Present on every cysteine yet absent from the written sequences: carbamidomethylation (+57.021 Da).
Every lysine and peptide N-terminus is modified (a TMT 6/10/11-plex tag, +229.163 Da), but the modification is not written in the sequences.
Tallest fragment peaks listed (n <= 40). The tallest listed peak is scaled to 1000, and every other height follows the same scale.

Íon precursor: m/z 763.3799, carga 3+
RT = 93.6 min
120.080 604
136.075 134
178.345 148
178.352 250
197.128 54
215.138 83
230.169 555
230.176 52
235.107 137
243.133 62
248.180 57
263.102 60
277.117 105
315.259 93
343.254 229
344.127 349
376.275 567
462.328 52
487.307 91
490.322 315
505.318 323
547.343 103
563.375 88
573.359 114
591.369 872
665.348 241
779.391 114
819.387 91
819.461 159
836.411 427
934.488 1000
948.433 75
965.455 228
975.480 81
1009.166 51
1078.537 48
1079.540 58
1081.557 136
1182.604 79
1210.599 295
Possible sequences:
1. LFTPMDFEIEGNCEK: secure
Modifications: only the fixed ones
Explained intensity: 89%
Precursor neutral mass: 2287.118 Da
Assigned peaks: 376.275 [y1], 505.318 [y2], 665.348 [y3], 779.391 [y4], 836.411 [y5], 965.455 [y6], 1078.537 [y7], 343.254 [b1], 490.322 [b2], 591.369 [b3], 819.461 [b5], 934.488 [b6], 1081.557 [b7], 1210.599 [b8], 487.307 [y2-18], 819.387 [y5-17], 948.433 [y6-17], 573.359 [b3-18], 315.259 [a1], 462.328 [a2], 563.375 [a3], 1182.604 [a8], 215.138 [internal EI-28], 235.107 [internal DF-28], 243.133 [internal EI], 263.102 [internal DF], 277.117 [internal FE], 344.127 [internal PMD], 120.080 [immonium F], 230.169 [whole tag], 1079.540 [y7 iso1]

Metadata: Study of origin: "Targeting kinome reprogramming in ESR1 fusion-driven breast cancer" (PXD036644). Species listed for the study: Homo sapiens and Mus musculus. Conditions of this sample: material: patient-derived xenograft tumor; clinical group: ER-positive breast cancer; fraction: 05. Proteins were digested with trypsin. Fragmentation was carried out by HCD, with LTQ Orbitrap as the instrument.